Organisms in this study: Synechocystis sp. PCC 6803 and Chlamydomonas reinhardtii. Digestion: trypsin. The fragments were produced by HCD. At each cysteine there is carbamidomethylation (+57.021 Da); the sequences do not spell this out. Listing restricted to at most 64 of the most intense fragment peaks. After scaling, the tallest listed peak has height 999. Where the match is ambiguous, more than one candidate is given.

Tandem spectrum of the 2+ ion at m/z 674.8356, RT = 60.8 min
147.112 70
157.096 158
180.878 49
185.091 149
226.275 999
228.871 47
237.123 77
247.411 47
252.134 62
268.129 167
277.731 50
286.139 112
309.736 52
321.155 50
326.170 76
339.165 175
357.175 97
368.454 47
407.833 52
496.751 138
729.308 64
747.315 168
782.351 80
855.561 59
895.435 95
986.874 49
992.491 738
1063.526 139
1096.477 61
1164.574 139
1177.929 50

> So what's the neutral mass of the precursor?
Computed: 1347.657 Da. Method: (m/z − 1.00728) × 2.

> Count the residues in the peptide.
12 residues long.

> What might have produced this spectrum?
#1 SPTAPLDYEEVK [99%]

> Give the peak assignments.
147.11: y1, 157.10: a2, 185.09: b2, 268.13: b3-H2O, 286.14: b3, 326.17: int. PLD, 339.17: b4-H2O, 357.18: b4, 496.75: y8 2+, 747.32: int. PLDYEE, 782.35: y6, 895.44: y7, 992.49: y8, 1063.53: y9, 1164.57: y10